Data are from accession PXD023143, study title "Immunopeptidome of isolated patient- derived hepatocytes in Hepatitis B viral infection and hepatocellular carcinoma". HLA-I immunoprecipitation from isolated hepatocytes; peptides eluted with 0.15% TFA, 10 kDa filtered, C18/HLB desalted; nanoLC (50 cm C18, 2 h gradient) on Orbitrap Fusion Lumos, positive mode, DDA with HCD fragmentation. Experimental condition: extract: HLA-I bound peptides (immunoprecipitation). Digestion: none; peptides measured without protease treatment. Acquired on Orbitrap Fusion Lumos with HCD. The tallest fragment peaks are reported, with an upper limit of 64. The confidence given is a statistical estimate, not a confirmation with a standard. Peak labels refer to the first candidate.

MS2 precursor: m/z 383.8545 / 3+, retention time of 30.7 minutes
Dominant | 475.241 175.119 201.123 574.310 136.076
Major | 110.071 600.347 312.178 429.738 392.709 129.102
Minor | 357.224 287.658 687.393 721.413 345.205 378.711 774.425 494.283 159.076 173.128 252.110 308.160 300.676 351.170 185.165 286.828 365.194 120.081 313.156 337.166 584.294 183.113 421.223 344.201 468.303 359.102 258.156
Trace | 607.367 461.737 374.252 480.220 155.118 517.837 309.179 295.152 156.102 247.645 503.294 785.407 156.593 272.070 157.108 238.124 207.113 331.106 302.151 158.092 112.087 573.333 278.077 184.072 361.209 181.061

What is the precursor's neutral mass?
It comes to 1148.542 Da, via (m/z − 1.00728) × 3.

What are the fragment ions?
110.071 immonium H
112.087 immonium R-NH3
136.076 immonium Y
156.593 y2++
157.108 y1-H2O+
158.092 y1-NH3+
173.128 internal SL-CO
175.119 y1+
183.113 internal SL-H2O
201.123 internal SL
238.124 y3++
287.658 y4++
295.152 y2-NH3+
312.178 y2+
344.201 y5++
359.102 b3-NH3+
378.711 y6-H2O++
475.241 y3+
574.310 y4+
687.393 y5+
774.425 y6+

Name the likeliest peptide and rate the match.
NNM(+15.99)SLVYHR [99%]

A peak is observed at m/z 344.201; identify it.
m/z 344.201 is due to y5++, that is, the last 5 residues (LVYHR), charge 2+.

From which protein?
UDP-glucuronosyltransferase 1A3 (UGT1A3, P35503), residues 118 to 126.